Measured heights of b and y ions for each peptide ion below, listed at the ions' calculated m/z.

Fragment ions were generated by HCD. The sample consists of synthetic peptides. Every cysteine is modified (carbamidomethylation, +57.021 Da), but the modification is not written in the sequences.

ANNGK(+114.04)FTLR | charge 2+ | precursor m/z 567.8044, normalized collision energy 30
175.119 41 y1
186.087 34 b2
288.203 16 y2
300.130 5 b3
389.251 39 y3
389.732 4 y5(2+)
418.243 12 y6(2+)
475.264 26 y7(2+)
480.749 6 b8(2+)
532.286 10 y8(2+)
536.319 100 y4
599.290 6 b5
778.457 20 y5
835.478 64 y6
949.521 54 y7
960.490 2 b8

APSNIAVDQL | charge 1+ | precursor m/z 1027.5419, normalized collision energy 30
169.097 10 b2
260.160 6 y2
370.172 46 b4
483.256 100 b5
554.293 55 b6
653.362 27 b7
768.389 26 b8
896.447 9 b9
956.505 3 y9

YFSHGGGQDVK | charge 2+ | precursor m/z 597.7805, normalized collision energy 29
147.113 42 y1
246.181 99 y2
311.139 25 b2
361.208 6 y3
399.199 50 y8(2+)
442.715 93 y9(2+)
475.194 11 b9(2+)
516.249 33 y10(2+)
535.230 15 b4
592.251 7 b5
603.310 13 y6
649.273 6 b6
660.331 73 y7
797.390 36 y8
884.422 48 y9
949.380 100 b9
1048.448 27 b10

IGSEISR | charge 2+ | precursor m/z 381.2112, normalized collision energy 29
171.113 10 b2
175.119 5 y1
262.151 5 y2
375.235 14 y3
387.187 1 b4
504.278 6 y4
591.310 30 y5
648.331 100 y6

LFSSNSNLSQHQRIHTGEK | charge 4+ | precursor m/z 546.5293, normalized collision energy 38
147.113 59 y1
261.160 35 b2
276.155 16 y2
333.177 39 y3
434.225 69 y4
435.224 13 b4
484.767 16 y8(2+)
553.297 34 y9(2+)
571.283 25 y5
617.326 23 y10(2+)
660.842 100 y11(2+)
684.367 18 y6
717.384 48 y12(2+)
774.406 57 y13(2+)
817.922 55 y14(2+)
874.943 46 y15(2+)
875.443 40 b15(2+)
918.459 15 y16(2+)
961.975 14 y17(2+)
968.527 23 y8
1105.586 22 y9

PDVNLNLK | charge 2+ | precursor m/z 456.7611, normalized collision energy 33
147.113 100 y1
213.087 63 b2
244.166 18 y4(2+)
260.197 42 y2
312.155 18 b3
374.240 25 y3
426.198 13 b4
487.324 22 y4
539.282 10 b5
601.367 25 y5
653.325 6 b6
700.435 41 y6
815.462 66 y7

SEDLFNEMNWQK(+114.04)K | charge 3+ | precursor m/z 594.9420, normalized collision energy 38
147.113 36 y1
217.082 89 b2
332.109 100 b3
389.251 72 y2
445.193 9 b4
517.309 28 y3
669.817 6 y9(2+)
703.389 42 y4
817.432 50 y5
948.472 36 y6
1077.515 12 y7
1191.557 16 y8

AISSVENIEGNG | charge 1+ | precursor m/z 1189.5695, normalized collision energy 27
185.128 5 b2
272.160 5 b3
359.193 7 b4
376.146 11 y4
458.261 15 b5
489.230 6 y5
587.304 25 b6
603.273 19 y6
701.346 60 b7
732.316 14 y7
814.430 100 b8
943.473 21 b9
1000.495 10 b10
1005.448 6 y10
1114.537 6 b11

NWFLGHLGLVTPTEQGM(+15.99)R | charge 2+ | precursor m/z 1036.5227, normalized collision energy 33
175.119 15 y1
301.130 85 b2
379.176 7 y3
448.198 100 b3
507.234 13 y4
561.282 11 b4
618.303 13 b5
636.277 2 y5
727.875 22 y13(2+)
755.362 76 b6
756.385 27 y14(2+)
812.927 11 y15(2+)
834.377 49 y7
868.446 69 b7
886.462 16 y16(2+)
925.468 31 b8
935.425 53 y8
979.501 7 y17(2+)
1034.494 38 y9
1038.552 35 b9
1137.620 27 b10
1147.578 15 y10
1204.599 89 y11
1238.668 13 b11
1317.683 42 y12
1454.742 13 y13
1511.763 22 y14
1624.848 4 y15

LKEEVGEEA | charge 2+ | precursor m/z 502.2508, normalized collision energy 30
219.098 57 y2
242.186 36 b2
348.140 5 y3
371.229 14 b3
393.206 14 b7(2+)
405.162 14 y4
457.727 10 b8(2+)
500.271 21 b4
504.230 14 y5
599.340 52 b5
656.361 24 b6
762.315 5 y7
785.404 100 b7
890.410 17 y8
914.447 36 b8